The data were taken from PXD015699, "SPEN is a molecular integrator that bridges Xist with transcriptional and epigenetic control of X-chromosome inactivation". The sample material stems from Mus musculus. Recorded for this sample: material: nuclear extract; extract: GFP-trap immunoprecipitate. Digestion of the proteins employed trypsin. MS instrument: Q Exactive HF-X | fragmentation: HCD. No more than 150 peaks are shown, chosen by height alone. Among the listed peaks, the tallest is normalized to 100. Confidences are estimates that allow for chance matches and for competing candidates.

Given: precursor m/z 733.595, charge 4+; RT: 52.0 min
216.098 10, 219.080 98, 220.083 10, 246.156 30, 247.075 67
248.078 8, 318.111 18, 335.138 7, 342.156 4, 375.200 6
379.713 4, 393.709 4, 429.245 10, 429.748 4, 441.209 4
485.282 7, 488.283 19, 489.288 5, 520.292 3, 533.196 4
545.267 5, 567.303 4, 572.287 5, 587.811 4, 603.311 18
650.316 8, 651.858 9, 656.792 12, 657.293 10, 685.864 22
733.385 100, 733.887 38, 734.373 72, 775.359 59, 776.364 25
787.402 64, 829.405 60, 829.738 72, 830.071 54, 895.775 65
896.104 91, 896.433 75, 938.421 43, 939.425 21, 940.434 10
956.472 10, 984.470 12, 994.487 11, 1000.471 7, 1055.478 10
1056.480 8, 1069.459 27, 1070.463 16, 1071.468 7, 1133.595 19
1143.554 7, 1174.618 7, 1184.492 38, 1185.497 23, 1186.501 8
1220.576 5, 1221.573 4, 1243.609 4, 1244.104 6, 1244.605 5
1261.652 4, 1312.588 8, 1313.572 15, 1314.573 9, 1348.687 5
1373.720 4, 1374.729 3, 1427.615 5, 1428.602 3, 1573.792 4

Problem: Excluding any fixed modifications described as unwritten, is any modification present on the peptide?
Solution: No reportable modification.

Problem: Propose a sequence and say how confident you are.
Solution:
* DMAQSIYRPSKNLDKDMYGDDLEAR, 99%

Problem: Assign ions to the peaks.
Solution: 216.10 [internal QS] | 219.08 [a2] | 220.08 [a2 isotope] | 246.16 [y2] | 247.08 [b2] | 248.08 [b2 isotope] | 318.11 [b3] | 375.20 [y3] | 488.28 [y4] | 489.29 [y4 isotope] | 520.29 [internal SIYR] | 533.20 [b5] | 603.31 [y5] | 656.79 [y11++] | 657.29 [y11++ isotope] | 775.36 [y7] | 776.36 [y7 isotope] | 829.41 [y21+++] | 829.74 [y21+++ isotope] | 830.07 [y21+++ 2nd isotope] | 895.78 [y23+++] | 896.10 [y23+++ isotope] | 896.43 [y23+++ 2nd isotope] | 938.42 [y8] | 939.43 [y8 isotope] | 940.43 [y8 2nd isotope] | 1069.46 [y9] | 1070.46 [y9 isotope] | 1071.47 [y9 2nd isotope] | 1143.55 [y19++] | 1184.49 [y10] | 1185.50 [y10 isotope] | 1186.50 [y10 2nd isotope] | 1243.61 [y21++] | 1244.10 [y21++ isotope] | 1244.61 [y21++ 2nd isotope] | 1312.59 [y11] | 1427.62 [y12]